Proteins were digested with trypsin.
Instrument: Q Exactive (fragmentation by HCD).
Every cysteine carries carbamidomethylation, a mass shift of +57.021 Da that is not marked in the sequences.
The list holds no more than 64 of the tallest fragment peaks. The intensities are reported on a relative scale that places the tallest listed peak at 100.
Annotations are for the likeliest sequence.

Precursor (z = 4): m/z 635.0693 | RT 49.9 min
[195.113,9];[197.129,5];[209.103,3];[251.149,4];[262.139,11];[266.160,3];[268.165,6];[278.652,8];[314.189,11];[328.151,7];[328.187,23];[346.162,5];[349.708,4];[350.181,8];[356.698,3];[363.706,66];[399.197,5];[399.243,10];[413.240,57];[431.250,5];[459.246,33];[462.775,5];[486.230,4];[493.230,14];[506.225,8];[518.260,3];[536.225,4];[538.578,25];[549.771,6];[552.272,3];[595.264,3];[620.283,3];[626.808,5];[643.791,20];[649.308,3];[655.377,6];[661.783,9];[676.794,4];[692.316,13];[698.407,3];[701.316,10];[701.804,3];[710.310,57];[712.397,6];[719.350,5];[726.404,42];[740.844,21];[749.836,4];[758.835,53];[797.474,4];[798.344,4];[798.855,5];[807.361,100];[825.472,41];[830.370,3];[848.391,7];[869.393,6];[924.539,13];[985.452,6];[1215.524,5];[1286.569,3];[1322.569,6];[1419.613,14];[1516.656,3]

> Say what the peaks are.
y2 (262.14), y3 (399.20), y4 (486.23), y6 (701.32), y7 (830.37), y11 (1322.57), y11++ (661.78), y12 (1419.61), y12++ (710.31), y13 (1516.66), y13++ (758.84), y13+++ (506.23), y14++ (807.36), y14+++ (538.58), b2 (209.10), b3 (346.16), b4 (459.25), b5++ (278.65), b6++ (328.19), b7 (726.40), b7++ (363.71), b8 (825.47), b8++ (413.24), b9 (924.54), b9++ (462.78), y13-H2O++ (749.84), y14-NH3++ (798.86), y15-NH3++ (848.39), b3-H2O (328.15), b14-H2O++ (712.40), a4 (431.25), a7 (698.41), a8 (797.47), int. PP (195.11), int. PV (197.13), int. HI (251.15), int. HK (266.16), int. PVA (268.17), int. PPPPE (518.26)

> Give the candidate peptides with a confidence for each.
1. HAHIPVAVVPPPPEHEESQSHKD (secure)

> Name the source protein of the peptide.
UspA domain-containing protein (NEMVEDRAFT_v1g244537, A7SDN9), residues 155 to 177.

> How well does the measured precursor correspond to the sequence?
m/z calculated: 635.0687. Resulting error: +0.9 ppm.